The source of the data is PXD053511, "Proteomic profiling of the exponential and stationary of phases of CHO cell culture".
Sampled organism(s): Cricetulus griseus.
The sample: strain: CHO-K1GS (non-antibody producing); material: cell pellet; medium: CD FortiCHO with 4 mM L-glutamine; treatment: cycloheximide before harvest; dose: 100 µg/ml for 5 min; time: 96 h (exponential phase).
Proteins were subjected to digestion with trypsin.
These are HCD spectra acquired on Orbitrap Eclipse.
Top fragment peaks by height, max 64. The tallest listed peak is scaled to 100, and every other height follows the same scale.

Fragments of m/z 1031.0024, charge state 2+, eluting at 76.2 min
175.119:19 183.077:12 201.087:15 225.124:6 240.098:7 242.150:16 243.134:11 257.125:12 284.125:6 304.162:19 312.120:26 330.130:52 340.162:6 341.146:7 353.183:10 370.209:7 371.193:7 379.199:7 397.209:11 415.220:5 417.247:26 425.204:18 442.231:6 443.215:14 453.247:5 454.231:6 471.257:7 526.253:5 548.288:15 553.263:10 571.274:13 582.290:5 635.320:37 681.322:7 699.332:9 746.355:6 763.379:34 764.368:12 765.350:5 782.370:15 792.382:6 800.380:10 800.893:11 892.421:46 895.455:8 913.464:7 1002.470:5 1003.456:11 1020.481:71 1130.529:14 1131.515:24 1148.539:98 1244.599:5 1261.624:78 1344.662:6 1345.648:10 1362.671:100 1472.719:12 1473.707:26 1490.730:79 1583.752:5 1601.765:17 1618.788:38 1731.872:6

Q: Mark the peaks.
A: y1 (175.119) | b2-H2O (183.077) | b2 (201.087) | internal EL-H2O (225.124) | internal LQ (242.150) | internal EL (243.134) | internal QQ (257.125) | y2 (304.162) | b3-H2O (312.120) | b3 (330.130) | internal ELQ-H2O (353.183) | internal LQQ (370.209) | internal ELQ (371.193) | a4 (415.220) | y3 (417.247) | b4-H2O (425.204) | internal AELQ (442.231) | b4 (443.215) | internal LQQT (471.257) | y4 (548.288) | b5-H2O (553.263) | b5 (571.274) | y5 (635.320) | b6-H2O (681.322) | b6 (699.332) | y6-NH3 (746.355) | y6 (763.379) | b7-H2O (782.370) | b7 (800.380) | y13-H2O^2 (800.893) | y7 (892.421) | b8-H2O (895.455) | b8 (913.464) | y8-H2O (1002.470) | y8-NH3 (1003.456) | y8 (1020.481) | y9-H2O (1130.529) | y9-NH3 (1131.515) | y9 (1148.539) | y10-NH3 (1244.599) | y10 (1261.624) | y11-H2O (1344.662) | y11-NH3 (1345.648) | y11 (1362.671) | y12-H2O (1472.719) | y12-NH3 (1473.707) | y12 (1490.730) | y13-NH3 (1601.765) | y13 (1618.788) | y14 (1731.872)

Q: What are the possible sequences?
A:
1) EAELQQTLQQEQSMLER (confident, 99%)

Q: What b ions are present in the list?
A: b2, b3, b4, b5, b6, b7 and b8.